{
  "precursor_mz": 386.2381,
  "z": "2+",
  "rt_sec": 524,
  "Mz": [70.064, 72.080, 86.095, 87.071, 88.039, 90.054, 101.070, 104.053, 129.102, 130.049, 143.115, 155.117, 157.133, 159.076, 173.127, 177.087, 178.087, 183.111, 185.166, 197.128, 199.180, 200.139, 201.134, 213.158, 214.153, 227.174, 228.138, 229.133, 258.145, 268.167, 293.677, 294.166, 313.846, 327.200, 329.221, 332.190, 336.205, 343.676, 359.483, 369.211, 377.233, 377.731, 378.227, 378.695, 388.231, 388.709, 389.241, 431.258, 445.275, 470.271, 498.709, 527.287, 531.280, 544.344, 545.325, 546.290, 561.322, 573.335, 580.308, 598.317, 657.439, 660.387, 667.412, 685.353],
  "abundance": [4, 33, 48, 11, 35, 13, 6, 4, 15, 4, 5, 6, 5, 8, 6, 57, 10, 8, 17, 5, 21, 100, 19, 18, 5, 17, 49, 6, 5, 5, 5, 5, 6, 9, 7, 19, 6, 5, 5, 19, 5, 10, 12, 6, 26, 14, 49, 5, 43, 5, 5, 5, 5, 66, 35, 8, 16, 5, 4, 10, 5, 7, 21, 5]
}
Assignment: NLVIGQK
Probability correct: 0.90
PTMs: none
Calculated mass: 770.4650 Da
Precursor mass error: -4.4 ppm
Protein match: Uncharacterized protein (MEALZ_2222, G4STF2)
Taxon: Methylotuvimicrobium alcaliphilum
Precursor neutral mass: 770.462 Da
Residues whose order the peaks leave open: G5-K7
Peak annotations:
m/z 72.080: immonium V
m/z 86.095: immonium L/I
m/z 101.070: immonium Q
m/z 129.102: y1-H2O
m/z 200.139: a2
m/z 228.138: b2
m/z 258.145: y2-NH3
m/z 327.200: b3
m/z 329.221: y6 2+
m/z 332.190: y3
m/z 377.233: parent-H2O 2+
m/z 377.731: parent-NH3 2+
m/z 445.275: y4
m/z 544.344: y5
m/z 657.439: y6

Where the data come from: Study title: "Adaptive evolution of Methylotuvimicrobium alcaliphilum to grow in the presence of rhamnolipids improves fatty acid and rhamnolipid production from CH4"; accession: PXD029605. Species: Methylotuvimicrobium alcaliphilum 20Z. Batch cultures in 10 ml Pi medium (3% NaCl) under methane:air at 30°C; cells harvested at 24 and 48 h, stored at −80°C; whole-proteome digestion and LC-MS/MS per published protocol; label-free NSAF quantification. Experimental condition: material: cells; medium: Pi medium with methane. The proteins underwent trypsin digestion. The instrument used was 6550 iFunnel Q-TOF LC/MS.